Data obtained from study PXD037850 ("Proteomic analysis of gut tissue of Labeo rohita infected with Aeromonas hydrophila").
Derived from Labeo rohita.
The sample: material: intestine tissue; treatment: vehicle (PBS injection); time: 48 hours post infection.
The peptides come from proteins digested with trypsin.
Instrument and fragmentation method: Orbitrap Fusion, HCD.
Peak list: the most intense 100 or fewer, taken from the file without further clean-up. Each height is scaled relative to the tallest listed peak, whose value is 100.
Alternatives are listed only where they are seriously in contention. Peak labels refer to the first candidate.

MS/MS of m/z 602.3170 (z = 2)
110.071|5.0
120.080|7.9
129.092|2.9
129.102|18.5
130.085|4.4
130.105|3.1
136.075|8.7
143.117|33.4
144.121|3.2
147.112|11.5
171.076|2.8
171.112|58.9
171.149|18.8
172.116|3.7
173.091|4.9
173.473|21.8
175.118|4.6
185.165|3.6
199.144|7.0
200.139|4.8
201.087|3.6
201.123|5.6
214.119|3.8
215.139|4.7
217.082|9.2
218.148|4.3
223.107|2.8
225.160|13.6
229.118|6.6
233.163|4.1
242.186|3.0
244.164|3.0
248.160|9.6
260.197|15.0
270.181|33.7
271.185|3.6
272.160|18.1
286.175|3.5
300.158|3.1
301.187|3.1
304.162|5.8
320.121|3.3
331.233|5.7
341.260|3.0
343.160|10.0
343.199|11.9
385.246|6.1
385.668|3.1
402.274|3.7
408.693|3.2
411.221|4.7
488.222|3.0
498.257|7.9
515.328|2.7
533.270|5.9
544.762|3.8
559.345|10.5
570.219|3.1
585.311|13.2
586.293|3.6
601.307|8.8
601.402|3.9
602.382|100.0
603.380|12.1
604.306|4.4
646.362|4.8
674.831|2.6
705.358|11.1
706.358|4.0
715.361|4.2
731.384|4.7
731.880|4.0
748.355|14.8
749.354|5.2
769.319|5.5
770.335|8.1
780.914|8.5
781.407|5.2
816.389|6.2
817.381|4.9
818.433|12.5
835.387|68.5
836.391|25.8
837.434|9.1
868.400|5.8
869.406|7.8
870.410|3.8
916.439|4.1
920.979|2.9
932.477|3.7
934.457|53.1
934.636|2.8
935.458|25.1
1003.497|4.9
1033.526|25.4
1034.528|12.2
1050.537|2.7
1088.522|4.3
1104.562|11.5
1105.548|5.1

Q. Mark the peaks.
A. 147.112 = y1 | 248.160 = y2 | 411.221 = y3 | 498.257 = y4 | 748.355 = y6 | 835.387 = y7 | 934.457 = y8 | 1033.526 = y9 | 1104.562 = y10 | 171.112 = b2 | 270.181 = b3 | 129.102 = y1-H2O | 130.085 = y1-NH3 | 817.381 = y7-H2O | 916.439 = y8-H2O | 143.117 = a2 | 242.186 = a3 | 171.149 = int VV-CO | 199.144 = int VV | 286.175 = int VVS | 136.075 = imm(Y) | 130.105 = y1-H2O isotope | 144.121 = a2 isotope | 172.116 = b2 isotope | 271.185 = b3 isotope | 749.354 = y6 isotope | 836.391 = y7 isotope | 935.458 = y8 isotope | 1034.528 = y9 isotope

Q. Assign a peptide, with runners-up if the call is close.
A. VAVVSYSSYTK
Reliability: 0.99

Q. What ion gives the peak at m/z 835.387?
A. m/z: 835.387 | Ion: y7 | Description: the last 7 residues (SYSSYTK), charge 1+

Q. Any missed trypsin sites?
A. Zero.